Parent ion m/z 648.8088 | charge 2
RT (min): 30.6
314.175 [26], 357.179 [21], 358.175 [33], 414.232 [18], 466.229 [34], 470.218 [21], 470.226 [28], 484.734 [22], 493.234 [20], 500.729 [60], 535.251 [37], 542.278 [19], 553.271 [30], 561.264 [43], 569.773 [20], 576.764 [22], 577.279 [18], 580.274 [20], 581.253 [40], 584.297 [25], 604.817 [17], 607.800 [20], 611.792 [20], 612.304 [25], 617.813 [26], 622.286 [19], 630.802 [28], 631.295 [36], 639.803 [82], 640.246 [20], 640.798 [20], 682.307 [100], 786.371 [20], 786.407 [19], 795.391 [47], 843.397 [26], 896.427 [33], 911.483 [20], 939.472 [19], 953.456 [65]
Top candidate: GTGQGTITDFDGK [99%]
PTMs: none; Formula: C54H85N15O22; Precursor error: +2.8 ppm; Intensity explained: 40%; Backbone bonds with an ion: 7 of 12; Neutral mass: 1295.603 Da
Peaks accounted for:
y_6+: 682.31
precursor-H2O++: 639.80
y_9+: 953.46
y_7+: 795.39
y_11-NH3++: 561.26
y_5+: 581.25
y_4+: 466.23
y_8+: 896.43
y_11++: 569.77
y_12-NH3++: 611.79

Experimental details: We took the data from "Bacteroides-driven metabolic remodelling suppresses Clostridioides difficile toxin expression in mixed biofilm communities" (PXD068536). Sample organism: Phocaeicola dorei CL02T00C15. Recorded for this sample: strain: CL02T00C15; medium: SAB+ broth. Protease for the digest: trypsin. The measurements were made on timsTOF Pro.